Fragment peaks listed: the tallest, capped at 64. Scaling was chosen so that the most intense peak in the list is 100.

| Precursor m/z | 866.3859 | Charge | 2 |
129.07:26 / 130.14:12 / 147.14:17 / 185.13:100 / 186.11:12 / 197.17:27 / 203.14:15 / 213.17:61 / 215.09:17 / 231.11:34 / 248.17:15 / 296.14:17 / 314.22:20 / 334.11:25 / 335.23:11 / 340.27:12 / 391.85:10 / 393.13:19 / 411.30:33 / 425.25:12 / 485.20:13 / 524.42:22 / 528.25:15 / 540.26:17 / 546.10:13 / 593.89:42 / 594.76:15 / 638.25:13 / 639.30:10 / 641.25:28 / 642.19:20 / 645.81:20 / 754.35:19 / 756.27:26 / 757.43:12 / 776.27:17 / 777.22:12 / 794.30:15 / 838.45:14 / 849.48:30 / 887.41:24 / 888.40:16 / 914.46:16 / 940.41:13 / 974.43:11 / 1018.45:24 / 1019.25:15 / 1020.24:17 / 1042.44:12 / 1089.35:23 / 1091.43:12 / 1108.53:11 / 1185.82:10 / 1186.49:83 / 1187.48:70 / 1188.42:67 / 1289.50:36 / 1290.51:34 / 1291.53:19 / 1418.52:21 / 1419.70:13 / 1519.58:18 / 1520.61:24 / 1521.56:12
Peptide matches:
- VLTECPAMMDTEYTK (high, 99%)
Modified residues: none; Formula: C73H118N16O26S3; Calculated mass: 1730.7565 Da; Matched intensity: 61%; Cleavages seen: 13 of 14; Observed mass: 1730.757 Da; Residues whose order the peaks leave open: V1-L2
Fragment assignments: [(147.14, "y1 +K"), (248.17, "y2 +T"), (411.30, "y3 +Y"), (540.26, "y4 +E"), (641.25, "y5 +T"), (756.27, "y6 +D"), (887.41, "y7 +M"), (1018.45, "y8 +M"), (1089.35, "y9 +A"), (1186.49, "y10 +P"), (593.89, "y10++"), (1289.50, "y11 +C"), (1418.52, "y12 +E"), (1519.58, "y13 +T"), (213.17, "b2 +VL"), (314.22, "b3 +T"), (546.10, "b5 +EC"), (1091.43, "b10"), (129.07, "y1-H2O"), (231.11, "y2-NH3"), (393.13, "y3-H2O"), (296.14, "b3-H2O"), (425.25, "b4-H2O"), (528.25, "b5-H2O"), (185.13, "a2"), (757.43, "y6 isotope"), (888.40, "y7 isotope"), (1019.25, "y8 isotope"), (1187.48, "y10 isotope"), (1290.51, "y11 isotope"), (1419.70, "y12 isotope")]

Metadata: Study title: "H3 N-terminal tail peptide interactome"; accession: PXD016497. Species sampled: Xenopus laevis. The proteins were cleaved with trypsin. Instrument and fragmentation method: Orbitrap Fusion, HCD. The fragment scans are low resolution (about ±0.5 m/z).